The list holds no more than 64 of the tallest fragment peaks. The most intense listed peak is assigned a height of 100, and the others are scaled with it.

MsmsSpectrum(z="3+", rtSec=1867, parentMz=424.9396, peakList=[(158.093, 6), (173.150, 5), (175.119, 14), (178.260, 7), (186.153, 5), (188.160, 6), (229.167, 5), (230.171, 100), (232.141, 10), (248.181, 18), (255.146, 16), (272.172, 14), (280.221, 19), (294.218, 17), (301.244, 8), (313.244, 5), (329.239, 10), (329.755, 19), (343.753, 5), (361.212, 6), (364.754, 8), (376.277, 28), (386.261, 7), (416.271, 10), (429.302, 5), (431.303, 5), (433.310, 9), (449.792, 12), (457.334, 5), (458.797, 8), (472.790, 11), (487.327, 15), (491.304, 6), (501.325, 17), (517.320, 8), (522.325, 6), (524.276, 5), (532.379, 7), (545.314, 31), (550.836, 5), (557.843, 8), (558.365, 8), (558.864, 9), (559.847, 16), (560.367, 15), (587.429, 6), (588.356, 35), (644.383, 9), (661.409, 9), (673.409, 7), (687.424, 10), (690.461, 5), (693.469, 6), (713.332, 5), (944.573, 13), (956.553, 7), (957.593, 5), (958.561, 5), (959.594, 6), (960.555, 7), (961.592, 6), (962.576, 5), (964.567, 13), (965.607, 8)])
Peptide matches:
#1 (tmt)-VSEVK(tmt)PR	0.99
PTMs: a TMT 6/10/11-plex tag on the N-terminus and a TMT 6/10/11-plex tag on K5
Chemical formula: C51[13C]8H103N13[15N]2O15
Precursor mass error: +0.2 ppm
Intensity explained: 39%
Backbone bonds with an ion: 6 of 6
Protein: DNA replication licensing factor MCM7 (Mcm7, A0A8C2MVH8)
Position in protein: 170-176
Residues the ladder does not order: none
Labelled peaks: [(158.093, "y(1)-NH3"), (175.119, "y(1)"), (230.171, "intact tag"), (255.146, "y(2)-NH3"), (272.172, "y(2)"), (301.244, "a(1)"), (329.239, "b(1)"), (364.754, "y(4) 2+"), (416.271, "b(2)"), (472.790, "y(6) 2+"), (501.325, "b(5) 2+"), (517.320, "a(3)"), (545.314, "b(3)"), (644.383, "b(4)"), (673.409, "int. SEVK(tmt)"), (944.573, "y(6)")]

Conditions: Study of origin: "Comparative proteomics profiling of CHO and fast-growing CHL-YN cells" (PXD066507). The sample was prepared from Cricetulus griseus. The sample: tmt channels: CHO-K1-IgG cells, CHL-YN-IgG cells, lung tissue (triplicates); fraction: 12. Proteolysis was carried out with trypsin. Instrument: Orbitrap Fusion Lumos, HCD.